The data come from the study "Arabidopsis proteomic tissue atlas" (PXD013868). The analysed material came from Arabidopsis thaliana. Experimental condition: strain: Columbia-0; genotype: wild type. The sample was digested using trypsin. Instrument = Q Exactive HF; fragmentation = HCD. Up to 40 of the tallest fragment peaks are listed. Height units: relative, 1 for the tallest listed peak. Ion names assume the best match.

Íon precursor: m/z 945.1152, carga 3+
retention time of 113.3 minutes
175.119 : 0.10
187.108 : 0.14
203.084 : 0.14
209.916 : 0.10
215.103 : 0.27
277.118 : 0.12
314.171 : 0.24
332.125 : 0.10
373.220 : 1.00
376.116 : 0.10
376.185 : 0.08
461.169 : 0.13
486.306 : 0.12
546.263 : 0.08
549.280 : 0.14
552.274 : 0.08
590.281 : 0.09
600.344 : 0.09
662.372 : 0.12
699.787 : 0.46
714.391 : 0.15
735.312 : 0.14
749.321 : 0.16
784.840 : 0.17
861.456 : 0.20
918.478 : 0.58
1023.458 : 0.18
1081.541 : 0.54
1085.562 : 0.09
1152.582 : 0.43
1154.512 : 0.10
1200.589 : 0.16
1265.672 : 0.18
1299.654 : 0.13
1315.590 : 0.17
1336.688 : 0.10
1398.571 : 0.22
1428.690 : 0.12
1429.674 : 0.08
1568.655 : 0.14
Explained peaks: [(175.119, "y1 +R"), (373.220, "y3 +PT"), (486.306, "y4 +I"), (600.344, "y5 +N"), (714.391, "y6 +N"), (861.456, "y7 +F"), (918.478, "y8 +G"), (1081.541, "y9 +Y"), (1152.582, "y10 +A"), (1265.672, "y11 +I"), (1336.688, "y12 +A"), (552.274, "b5"), (1023.458, "b9"), (1154.512, "b10 +M"), (1398.571, "b12 +ED"), (699.787, "b12^2"), (749.321, "b13^2 +V"), (1568.655, "b14 +A"), (784.840, "b14^2"), (187.108, "DV-CO internal"), (215.103, "DV internal"), (376.116, "MED internal")]
Match: SDVLHPC(+57.02)DVMEDVAIAYGFNNIPTR
ID confidence: confident, 98%
Chemical formula: C123H189N33O40S2 | Matched intensity: 71% | Bond coverage: 15 of 24 | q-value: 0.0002 | Order not shown by the fragments: S1-H5, P6-V9, E11-D12, P23-T24